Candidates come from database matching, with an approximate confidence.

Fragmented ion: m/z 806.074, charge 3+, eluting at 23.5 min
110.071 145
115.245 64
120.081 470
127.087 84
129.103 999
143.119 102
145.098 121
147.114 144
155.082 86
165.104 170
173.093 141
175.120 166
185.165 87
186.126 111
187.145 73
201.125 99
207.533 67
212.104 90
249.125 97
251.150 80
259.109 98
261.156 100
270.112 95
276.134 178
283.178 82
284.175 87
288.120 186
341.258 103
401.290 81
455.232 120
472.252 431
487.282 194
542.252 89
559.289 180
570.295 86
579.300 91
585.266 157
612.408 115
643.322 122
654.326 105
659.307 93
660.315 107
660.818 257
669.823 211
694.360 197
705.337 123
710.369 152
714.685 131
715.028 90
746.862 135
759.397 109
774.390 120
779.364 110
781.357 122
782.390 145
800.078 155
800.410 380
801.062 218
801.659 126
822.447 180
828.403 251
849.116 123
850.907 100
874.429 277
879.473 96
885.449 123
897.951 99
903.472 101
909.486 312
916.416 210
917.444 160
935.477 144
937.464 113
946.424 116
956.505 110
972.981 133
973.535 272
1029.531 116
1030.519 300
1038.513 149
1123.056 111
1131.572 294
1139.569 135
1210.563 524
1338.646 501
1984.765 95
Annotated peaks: y1 (147.114); y2 (261.156); y4 (472.252); y5 (559.289); y7 (759.397); y8 (874.429); y10 (1030.519); y11 (1131.572); y17²⁺ (879.473); y20²⁺ (1029.531); y21³⁺ (710.369); y23³⁺ (782.390); b2 (173.093); b3 (288.120); b7 (659.307); b10 (916.416); b12²⁺ (579.300); b13²⁺ (643.322); b20²⁺ (972.981); y1-H2O (129.103); y4-NH3 (455.232); y5-NH3 (542.252); b2-H2O (155.082); b3-H2O (270.112); b12-H2O (1139.569); b12-H2O²⁺ (570.295); a2 (145.098); p-H2O³⁺ (800.078); p-NH3³⁺ (800.410)
Peptide call: ATDAGKDAADKLQTGVDSLSPNNK
Confidence: very high
Modifications: none
Elemental formula: C99H166N30O40
Monoisotopic mass: 2415.1878 Da
Bonds covered: 15 of 23
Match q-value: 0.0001
Precursor neutral mass: 2415.200 Da

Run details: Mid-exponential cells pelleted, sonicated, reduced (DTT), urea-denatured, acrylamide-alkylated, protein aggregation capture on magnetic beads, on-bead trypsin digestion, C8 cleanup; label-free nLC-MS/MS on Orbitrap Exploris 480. Experimental condition: material: cells; genotype: wild type; treatment: electron donor: methanol; dose: 20 mM; medium: sulfate basal medium with cobalt and vitamin B12; time: mid-exponential phase. Protease: trypsin. MS/MS on Orbitrap Exploris 480, fragmentation by HCD.